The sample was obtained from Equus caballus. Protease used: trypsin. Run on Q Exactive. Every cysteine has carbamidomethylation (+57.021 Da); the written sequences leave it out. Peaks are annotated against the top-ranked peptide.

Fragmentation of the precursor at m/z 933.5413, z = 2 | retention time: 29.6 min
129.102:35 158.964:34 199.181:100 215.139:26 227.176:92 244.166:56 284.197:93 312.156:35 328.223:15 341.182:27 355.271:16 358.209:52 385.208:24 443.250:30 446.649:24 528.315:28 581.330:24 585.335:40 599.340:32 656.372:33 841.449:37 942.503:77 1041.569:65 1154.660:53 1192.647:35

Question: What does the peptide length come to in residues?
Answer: Peptide length = 19 residues.

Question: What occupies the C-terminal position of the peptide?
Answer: Lysine (K)

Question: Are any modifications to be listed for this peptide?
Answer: No, none.

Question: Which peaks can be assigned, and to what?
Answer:
ion	m/z
y2	244.17
y3	358.21
y5	528.32
y6	585.34
y7	656.37
y9	841.45
y10	942.50
y11	1041.57
y12	1154.66
b2	227.18
b3	284.20
b6	599.34
y1-H2O	129.10
y3-NH3	341.18
b6-H2O	581.33
a2	199.18
int. TL	215.14
int. TLL	328.22
int. LGVD	385.21
int. DTLL	443.25

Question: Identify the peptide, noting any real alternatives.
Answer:
1. LLGVDTLLVTNAAGGLNPK | almost certain

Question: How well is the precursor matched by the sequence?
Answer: Since the calculated m/z is 933.5384, the error works out to +3.1 ppm.

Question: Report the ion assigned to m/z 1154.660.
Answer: Peak m/z 1154.660 -> y12: the last 12 residues (LVTNAAGGLNPK), charge 1+.

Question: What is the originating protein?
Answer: Purine nucleoside phosphorylase (LOC100072592, F7AZD1), residues 105 to 123.